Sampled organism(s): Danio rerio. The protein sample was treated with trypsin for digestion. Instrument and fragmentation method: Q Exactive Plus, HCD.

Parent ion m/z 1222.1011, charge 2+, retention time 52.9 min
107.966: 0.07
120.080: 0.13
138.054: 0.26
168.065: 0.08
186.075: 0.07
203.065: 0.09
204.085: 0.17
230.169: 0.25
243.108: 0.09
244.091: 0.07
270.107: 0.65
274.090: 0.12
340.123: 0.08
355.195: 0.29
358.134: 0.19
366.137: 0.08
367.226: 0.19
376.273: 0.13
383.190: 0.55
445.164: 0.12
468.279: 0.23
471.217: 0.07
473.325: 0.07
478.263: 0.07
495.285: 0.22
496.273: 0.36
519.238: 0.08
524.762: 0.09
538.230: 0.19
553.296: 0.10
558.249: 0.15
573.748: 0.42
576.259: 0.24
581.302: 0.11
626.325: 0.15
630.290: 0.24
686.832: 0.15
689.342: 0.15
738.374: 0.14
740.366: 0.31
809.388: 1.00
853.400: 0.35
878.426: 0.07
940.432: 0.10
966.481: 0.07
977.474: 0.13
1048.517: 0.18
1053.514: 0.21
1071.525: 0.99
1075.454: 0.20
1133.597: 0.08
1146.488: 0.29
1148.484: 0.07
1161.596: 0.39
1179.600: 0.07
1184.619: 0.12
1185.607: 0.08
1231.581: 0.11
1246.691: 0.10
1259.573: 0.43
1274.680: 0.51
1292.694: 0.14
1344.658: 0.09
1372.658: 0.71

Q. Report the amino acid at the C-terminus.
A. Leucine or isoleucine, i.e. L/I.

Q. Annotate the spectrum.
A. 519.238 y6, 576.259 y7, 689.342 y8, 1071.525 y12, 1184.619 y13, 367.226 b1, 495.285 b2, 626.325 b3, 740.366 b4, 1075.454 b7, 1146.488 b8, 1259.573 b9, 1372.658 b10, 558.249 y7-H2O, 1053.514 y12-H2O, 478.263 b2-NH3, 809.388 b5-H3PO4, 977.474 b7-H3PO4, 1048.517 b8-H3PO4, 1161.596 b9-H3PO4, 1274.680 b10-H3PO4, 1231.581 a9, 1344.658 a10, 203.065 int. DS, 243.108 int. GGGA, 244.091 int. GAD, 270.107 int. PGD, 383.190 int. LPGD, 496.273 int. PGDLL, 553.296 int. PGDLLG, 230.169 cleaved tag

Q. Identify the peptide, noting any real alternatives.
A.
1) (tmt)-HQMNS(ph)PAALLPGDLLGGGADSI (prob. 99%)